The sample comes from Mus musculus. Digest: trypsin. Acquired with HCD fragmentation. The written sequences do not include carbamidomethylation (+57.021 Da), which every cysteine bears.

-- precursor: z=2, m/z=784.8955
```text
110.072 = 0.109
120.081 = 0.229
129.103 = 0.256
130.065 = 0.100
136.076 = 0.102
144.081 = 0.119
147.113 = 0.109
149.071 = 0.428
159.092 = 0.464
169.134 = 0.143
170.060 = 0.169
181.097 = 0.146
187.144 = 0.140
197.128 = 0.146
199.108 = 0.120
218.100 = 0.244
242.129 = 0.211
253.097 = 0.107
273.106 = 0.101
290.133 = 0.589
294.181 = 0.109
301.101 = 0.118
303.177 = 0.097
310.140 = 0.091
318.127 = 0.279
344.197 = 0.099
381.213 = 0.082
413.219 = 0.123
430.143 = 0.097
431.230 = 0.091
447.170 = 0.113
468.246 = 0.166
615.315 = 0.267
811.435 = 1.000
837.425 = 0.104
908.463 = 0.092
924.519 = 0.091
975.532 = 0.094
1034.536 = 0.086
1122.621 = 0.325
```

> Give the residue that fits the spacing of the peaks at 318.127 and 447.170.
The peaks are 129.043 apart, matching glutamate (E) with residue mass 129.043.

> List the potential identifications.
WMEPTIPVFSFSK, 0.99

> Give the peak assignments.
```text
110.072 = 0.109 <n/a>
120.081 = 0.229 <F immonium>
129.103 = 0.256 <y1-H2O>
130.065 = 0.100 <n/a>
136.076 = 0.102 <n/a>
144.081 = 0.119 <n/a>
147.113 = 0.109 <y1>
149.071 = 0.428 <n/a>
159.092 = 0.464 <W immonium>
169.134 = 0.143 <PV-CO internal>
170.060 = 0.169 <n/a>
181.097 = 0.146 <PT-H2O internal>
187.144 = 0.140 <n/a>
197.128 = 0.146 <PV internal>
199.108 = 0.120 <PT internal>
218.100 = 0.244 <n/a>
242.129 = 0.211 <n/a>
253.097 = 0.107 <n/a>
273.106 = 0.101 <n/a>
290.133 = 0.589 <a2>
294.181 = 0.109 <n/a>
301.101 = 0.118 <n/a>
303.177 = 0.097 <n/a>
310.140 = 0.091 <n/a>
318.127 = 0.279 <b2>
344.197 = 0.099 <PVF internal>
381.213 = 0.082 <y3>
413.219 = 0.123 <n/a>
430.143 = 0.097 <n/a>
431.230 = 0.091 <PVFS internal>
447.170 = 0.113 <b3>
468.246 = 0.166 <y4>
615.315 = 0.267 <y5>
811.435 = 1.000 <y7>
837.425 = 0.104 <n/a>
908.463 = 0.092 <n/a>
924.519 = 0.091 <y8>
975.532 = 0.094 <n/a>
1034.536 = 0.086 <n/a>
1122.621 = 0.325 <y10>
```

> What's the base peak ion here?
m/z 811.435 is y7: the last 7 residues (PVFSFSK), charge 1+.

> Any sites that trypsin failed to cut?
It has none.

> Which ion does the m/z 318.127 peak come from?
At m/z 318.127 the ion is b2, which denotes the first 2 residues (WM), charge 1+.